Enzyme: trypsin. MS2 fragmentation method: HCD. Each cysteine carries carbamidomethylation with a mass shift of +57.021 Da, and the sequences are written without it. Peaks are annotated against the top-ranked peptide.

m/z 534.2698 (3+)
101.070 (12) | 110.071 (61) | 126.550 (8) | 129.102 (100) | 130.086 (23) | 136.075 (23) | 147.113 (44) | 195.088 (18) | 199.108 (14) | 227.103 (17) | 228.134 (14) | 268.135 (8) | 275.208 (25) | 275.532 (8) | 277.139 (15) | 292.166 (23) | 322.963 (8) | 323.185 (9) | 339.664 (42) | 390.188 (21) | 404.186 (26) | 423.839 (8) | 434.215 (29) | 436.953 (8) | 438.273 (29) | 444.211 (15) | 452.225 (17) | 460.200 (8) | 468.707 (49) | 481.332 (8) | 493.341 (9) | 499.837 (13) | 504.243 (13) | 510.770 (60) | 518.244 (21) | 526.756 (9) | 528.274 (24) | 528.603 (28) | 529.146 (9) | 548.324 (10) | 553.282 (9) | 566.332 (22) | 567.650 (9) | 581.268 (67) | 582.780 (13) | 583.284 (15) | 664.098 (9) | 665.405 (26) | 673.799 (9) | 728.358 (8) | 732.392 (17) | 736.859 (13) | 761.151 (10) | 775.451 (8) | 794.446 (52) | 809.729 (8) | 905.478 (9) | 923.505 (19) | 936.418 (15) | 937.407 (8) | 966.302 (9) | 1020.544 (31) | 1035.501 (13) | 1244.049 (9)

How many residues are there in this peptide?
13 residues in total.

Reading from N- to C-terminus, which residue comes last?
Lysine (K)

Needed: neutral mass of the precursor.
First m/z − 1.00728, then × 3: 1599.788 Da.

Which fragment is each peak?
101.070 (Imm-Q); 110.071 (Imm-H); 129.102 (y1-H2O+); 130.086 (y1-NH3+); 136.075 (Imm-Y); 147.113 (y1+); 195.088 (b2+); 199.108 (int EP-CO); 227.103 (int EP); 228.134 (int VQ); 275.208 (y2+); 292.166 (int YK); 323.185 (b3+); 339.664 (b6++); 404.186 (b7++); 434.215 (b4-H2O+); 438.273 (y3+); 444.211 (int GKEE); 452.225 (b4+); 460.200 (b8-NH3++); 468.707 (b8++); 510.770 (y8++); 518.244 (b9++); 528.274 (parent-H2O+++); 528.603 (parent-NH3+++); 548.324 (y4-H2O+); 566.332 (y4+); 581.268 (b5+); 665.405 (y5+); 794.446 (y6+); 905.478 (y7-H2O+); 936.418 (b8+); 1020.544 (y8+)

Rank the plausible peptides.
HGKEEPEEVQYKK
Probability correct: 99%

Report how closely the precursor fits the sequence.
The calculated value is m/z 534.2704, and the resulting error is -1.1 ppm.

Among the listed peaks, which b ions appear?
b2, b3, b4, b5, b6, b7, b8 and b9.

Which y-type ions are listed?
y1, y2, y3, y4, y5, y6 and y8.